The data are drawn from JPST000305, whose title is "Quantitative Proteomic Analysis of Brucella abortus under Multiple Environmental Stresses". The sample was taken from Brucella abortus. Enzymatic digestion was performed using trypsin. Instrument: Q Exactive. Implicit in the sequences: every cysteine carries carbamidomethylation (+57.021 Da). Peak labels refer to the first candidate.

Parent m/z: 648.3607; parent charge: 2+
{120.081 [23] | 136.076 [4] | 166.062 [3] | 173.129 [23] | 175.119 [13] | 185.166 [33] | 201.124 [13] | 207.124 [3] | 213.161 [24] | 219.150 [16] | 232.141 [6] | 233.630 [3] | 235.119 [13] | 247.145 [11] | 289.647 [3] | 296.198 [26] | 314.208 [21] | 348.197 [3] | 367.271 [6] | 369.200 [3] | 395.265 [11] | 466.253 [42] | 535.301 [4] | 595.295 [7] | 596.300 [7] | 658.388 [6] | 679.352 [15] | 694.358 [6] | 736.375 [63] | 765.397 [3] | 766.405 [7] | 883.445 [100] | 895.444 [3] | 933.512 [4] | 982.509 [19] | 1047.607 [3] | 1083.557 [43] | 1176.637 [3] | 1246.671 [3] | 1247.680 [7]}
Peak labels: imm. F (120.081), int VT-CO (173.129), y1 (175.119), a2 (185.166), int VT (201.124), b2 (213.161), y2 (232.141), b3-H2O (296.198), b3 (314.208), b4-H2O (395.265), y5 (535.301), y7 (679.352), y8 (736.375), y9 (883.445), y10 (982.509), y11 (1083.557)
Candidate sequences:
#1 LVTVFGGSGFVGR (0.99)
Modified residues: none; Mass error: +2.7 ppm; Matched intensity: 72%; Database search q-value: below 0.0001; Neutral mass: 1294.707 Da; Order not fixed by the main ion series: L1-V2, G7-S8, G9-V11
Probable co-eluting peptide: VFLPHPEILEAVEPGHR [z=3] - b2 (247.145), y3 (369.200), y4 (466.253), y5 (595.295), y7 (765.397)